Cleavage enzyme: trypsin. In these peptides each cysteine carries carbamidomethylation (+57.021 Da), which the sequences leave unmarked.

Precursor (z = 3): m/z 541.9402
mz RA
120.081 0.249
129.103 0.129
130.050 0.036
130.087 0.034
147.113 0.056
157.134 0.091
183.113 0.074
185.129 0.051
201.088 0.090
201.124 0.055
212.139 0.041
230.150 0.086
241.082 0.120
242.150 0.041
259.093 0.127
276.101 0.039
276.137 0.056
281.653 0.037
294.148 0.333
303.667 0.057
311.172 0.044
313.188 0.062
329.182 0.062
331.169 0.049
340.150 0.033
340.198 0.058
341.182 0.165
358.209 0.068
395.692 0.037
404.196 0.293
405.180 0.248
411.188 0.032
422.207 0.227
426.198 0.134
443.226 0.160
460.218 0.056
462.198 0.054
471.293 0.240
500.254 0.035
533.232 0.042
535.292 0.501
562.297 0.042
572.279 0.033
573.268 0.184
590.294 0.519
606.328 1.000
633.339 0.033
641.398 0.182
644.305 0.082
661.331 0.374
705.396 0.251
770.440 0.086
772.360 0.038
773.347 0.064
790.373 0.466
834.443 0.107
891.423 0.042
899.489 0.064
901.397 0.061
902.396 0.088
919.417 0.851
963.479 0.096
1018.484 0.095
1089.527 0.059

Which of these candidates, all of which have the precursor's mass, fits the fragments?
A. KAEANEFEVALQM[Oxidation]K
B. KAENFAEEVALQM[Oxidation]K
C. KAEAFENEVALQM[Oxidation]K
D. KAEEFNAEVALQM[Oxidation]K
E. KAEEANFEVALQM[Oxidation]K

Choose B, KAENFAEEVALQM[Oxidation]K. Per candidate, the matched b and y ions number 15 for A, 19 for B, 15 for C, 15 for D and 15 for E.

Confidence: secure
Assigned peaks: Imm-F = 120.08, y1-18 = 129.10, y1-17 = 130.09, y1 = 147.11, internal AL-28 = 157.13, b2-17 = 183.11, internal AL = 185.13, internal AE = 201.09, y2-64 = 230.15, internal EE-18 = 241.08, internal LQ = 242.15, internal EE = 259.09, internal QM[Oxidation] = 276.10, y2-18 = 276.14, y2 = 294.15, y5(2+) = 303.67, b3-18 = 311.17, internal ALQ = 313.19, b3 = 329.18, b6(2+) = 331.17, y3-64 = 358.21, b7(2+) = 395.69, y3-18 = 404.20, y3-17 = 405.18, y3 = 422.21, b4-17 = 426.20, b4 = 443.23, internal AENF = 462.20, y4-64 = 471.29, y4 = 535.29, a5 = 562.30, b5-18 = 572.28, b5-17 = 573.27, b5 = 590.29, y5 = 606.33, a6 = 633.34, y6-64 = 641.40, b6-17 = 644.31, b6 = 661.33, y6 = 705.40, y7-64 = 770.44, b7-18 = 772.36, b7-17 = 773.35, b7 = 790.37, y7 = 834.44, a8 = 891.42, y8-64 = 899.49, b8-18 = 901.40, b8-17 = 902.40, b8 = 919.42, y8 = 963.48, b9 = 1018.48, b10 = 1089.53